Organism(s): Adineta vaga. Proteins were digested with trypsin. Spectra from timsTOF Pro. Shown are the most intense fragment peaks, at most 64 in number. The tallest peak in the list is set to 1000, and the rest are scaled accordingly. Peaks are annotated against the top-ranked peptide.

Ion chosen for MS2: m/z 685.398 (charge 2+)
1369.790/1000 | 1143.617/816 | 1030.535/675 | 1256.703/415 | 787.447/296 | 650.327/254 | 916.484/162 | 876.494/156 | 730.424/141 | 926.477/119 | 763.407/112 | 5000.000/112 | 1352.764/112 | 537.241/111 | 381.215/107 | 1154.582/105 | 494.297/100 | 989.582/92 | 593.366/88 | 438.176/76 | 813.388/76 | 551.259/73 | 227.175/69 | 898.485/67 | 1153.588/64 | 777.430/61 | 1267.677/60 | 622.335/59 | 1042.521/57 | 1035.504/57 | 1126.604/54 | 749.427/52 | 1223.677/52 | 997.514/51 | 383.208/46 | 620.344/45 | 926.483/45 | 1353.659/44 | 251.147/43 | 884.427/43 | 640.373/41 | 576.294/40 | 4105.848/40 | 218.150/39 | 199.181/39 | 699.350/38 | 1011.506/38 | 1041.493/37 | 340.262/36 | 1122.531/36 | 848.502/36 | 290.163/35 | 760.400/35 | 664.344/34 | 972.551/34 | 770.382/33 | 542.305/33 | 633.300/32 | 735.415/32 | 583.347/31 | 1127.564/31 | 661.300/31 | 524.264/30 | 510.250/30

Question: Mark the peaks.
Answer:
ion	m/z
y2	218.150
y3	381.215
y4	494.297
y5	593.366
y6	730.424
y7	787.447
y8	916.484
y9	1030.535
y10	1143.617
y11	1256.703
b2	227.175
b3	340.262
b5	583.347
b6	640.373
b7	777.430
b8	876.494
b9	989.582
b11	1223.677
y8-H2O	898.485
y10-NH3	1126.604
y11-NH3++	620.344
b7-NH3	760.400
b9-NH3	972.551
a2	199.181
a7	749.427
a8	848.502
precursor	1369.790
NEGH internal	438.176

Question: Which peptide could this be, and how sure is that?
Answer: ILINEGHVIYAK
Reliability: confident
Lower-ranked matches: none